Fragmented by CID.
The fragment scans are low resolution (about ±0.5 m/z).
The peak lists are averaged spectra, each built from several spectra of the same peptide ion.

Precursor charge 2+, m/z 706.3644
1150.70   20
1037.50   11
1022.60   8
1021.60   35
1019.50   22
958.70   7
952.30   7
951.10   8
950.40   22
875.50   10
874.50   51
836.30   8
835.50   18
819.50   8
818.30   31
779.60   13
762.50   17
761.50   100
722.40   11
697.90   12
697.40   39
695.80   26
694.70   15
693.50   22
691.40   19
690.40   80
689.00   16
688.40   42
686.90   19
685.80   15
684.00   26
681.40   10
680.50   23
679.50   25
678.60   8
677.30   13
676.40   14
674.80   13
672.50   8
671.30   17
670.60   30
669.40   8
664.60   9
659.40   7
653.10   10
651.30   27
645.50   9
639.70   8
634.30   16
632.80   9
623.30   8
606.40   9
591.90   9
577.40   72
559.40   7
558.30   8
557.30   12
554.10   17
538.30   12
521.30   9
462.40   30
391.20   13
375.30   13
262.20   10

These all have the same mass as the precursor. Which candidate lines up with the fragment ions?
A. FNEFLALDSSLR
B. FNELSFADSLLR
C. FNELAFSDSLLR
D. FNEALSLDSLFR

Final answer: A, FNEFLALDSSLR. For the b and y ions, the match counts are 17 for A, 6 for B, 7 for C and 8 for D.

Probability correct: 0.99
Assignments:
375.30 y3
462.40 y4
577.40 y5
690.40 y6
761.50 y7
874.50 y8
1021.60 y9
1150.70 y10
262.20 b2
391.20 b3
538.30 b4
651.30 b5
722.40 b6
835.50 b7
950.40 b8
1037.50 b9
521.30 b4-NH3
634.30 b5-NH3
1019.50 b9-H2O
623.30 a5
697.40 prec-H2O²⁺
691.40 y6 isotope
762.50 y7 isotope
875.50 y8 isotope
1022.60 y9 isotope